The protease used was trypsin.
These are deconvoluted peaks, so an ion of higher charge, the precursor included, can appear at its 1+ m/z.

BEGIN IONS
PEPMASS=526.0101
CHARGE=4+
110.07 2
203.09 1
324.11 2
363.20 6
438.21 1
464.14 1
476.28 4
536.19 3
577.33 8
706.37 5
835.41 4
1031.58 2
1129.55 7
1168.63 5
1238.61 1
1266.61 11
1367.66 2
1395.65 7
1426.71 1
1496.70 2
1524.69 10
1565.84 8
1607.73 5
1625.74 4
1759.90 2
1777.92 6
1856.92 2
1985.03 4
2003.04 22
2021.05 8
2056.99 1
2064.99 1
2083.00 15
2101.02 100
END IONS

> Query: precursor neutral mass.
A neutral mass of 2100.011 Da follows from (m/z − 1.00728) × 4.

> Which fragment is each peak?
immonium H (110.07), b2 (324.11), y3 (363.20), b4-H3PO4 (438.21), y4 (476.28), b4 (536.19), y5 (577.33), y6 (706.37), y7 (835.41), b9-H3PO4 (1031.58), b9 (1129.55), b10-H3PO4 (1168.63), a10 (1238.61), b10 (1266.61), a11 (1367.66), b11 (1395.65), b12-H3PO4 (1426.71), a12 (1496.70), b12 (1524.69), y13 (1565.84), b13-H2O (1607.73), b13 (1625.74), y15-H2O (1759.90), y15 (1777.92), precursor (2101.02)

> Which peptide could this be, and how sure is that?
{"RS[+79.9663]PDLNRPIHEETITSR": 0.99}

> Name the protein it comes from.
Dystrophin (A0A913YBN7), residues 559 to 575.

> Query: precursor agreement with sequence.
We calculate m/z 526.0101, so the error is 0.0 ppm.